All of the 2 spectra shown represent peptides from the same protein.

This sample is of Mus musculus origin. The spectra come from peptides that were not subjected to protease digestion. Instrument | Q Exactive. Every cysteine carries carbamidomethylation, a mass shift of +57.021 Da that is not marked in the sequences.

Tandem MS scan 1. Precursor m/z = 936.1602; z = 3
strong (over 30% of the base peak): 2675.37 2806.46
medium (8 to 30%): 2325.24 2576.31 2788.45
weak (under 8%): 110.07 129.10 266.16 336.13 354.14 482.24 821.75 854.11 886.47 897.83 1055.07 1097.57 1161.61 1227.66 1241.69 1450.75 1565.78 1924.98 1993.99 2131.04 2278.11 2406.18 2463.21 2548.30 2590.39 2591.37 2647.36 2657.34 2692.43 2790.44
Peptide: DTHKSEIAHRFKDLGEEHFKGLVL, secure, 99%
Marked peaks: 110.07 [H immonium] | 266.16 [internal HK] | 336.13 [b_3-H2O] | 354.14 [b_3] | 482.24 [b_4] | 1055.07 [y_18 2+] | 1241.69 [y_11] | 1450.75 [b_12] | 1565.78 [b_13] | 1993.99 [b_17] | 2131.04 [b_18] | 2278.11 [b_19] | 2325.24 [y_20] | 2406.18 [b_20] | 2463.21 [b_21] | 2548.30 [a_22] | 2576.31 [b_22] | 2590.39 [y_22] | 2657.34 [b_23-H2O] | 2675.37 [b_23] | 2806.46 [p]

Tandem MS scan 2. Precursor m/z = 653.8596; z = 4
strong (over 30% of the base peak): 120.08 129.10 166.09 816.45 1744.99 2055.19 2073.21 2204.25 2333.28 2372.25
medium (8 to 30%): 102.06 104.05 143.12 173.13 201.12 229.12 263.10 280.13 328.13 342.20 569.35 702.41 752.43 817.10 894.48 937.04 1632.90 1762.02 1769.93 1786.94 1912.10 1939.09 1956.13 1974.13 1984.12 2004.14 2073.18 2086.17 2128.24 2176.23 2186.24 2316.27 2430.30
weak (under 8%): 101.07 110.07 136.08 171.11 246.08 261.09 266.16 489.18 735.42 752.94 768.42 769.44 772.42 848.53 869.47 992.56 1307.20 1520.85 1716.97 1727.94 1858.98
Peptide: VELLKHKPKATEEQLKTVMENF, secure, 99%
Marked peaks: 101.07 [Q immonium] | 102.06 [E immonium] | 104.05 [M immonium] | 110.07 [H immonium] | 120.08 [F immonium] | 166.09 [y_1] | 201.12 [a_2] | 229.12 [b_2] | 261.09 [internal ME] | 263.10 [y_2-NH3] | 266.16 [internal KH] | 280.13 [y_2] | 342.20 [b_3] | 735.42 [b_19 3+] | 752.43 [b_13 2+] | 816.45 [b_14 2+] | 848.53 [b_7] | 937.04 [b_16 2+] | 1727.94 [b_15-NH3] | 1744.99 [b_15] | 1956.13 [b_17-H2O] | 1974.13 [b_17] | 2055.19 [b_18-H2O] | 2073.21 [b_18] | 2186.24 [b_19-H2O] | 2204.25 [b_19] | 2316.27 [b_20-NH3] | 2333.28 [b_20] | 2430.30 [b_21-NH3]

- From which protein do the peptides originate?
  Albumin (ALB, P02769, Bos taurus).

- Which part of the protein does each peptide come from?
  DTHKSEIAHRFKDLGEEHFKGLVL (25-48), VELLKHKPKATEEQLKTVMENF (553-574).

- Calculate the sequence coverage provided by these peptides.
  The protein has 607 residues and they cover 46 of them (8%).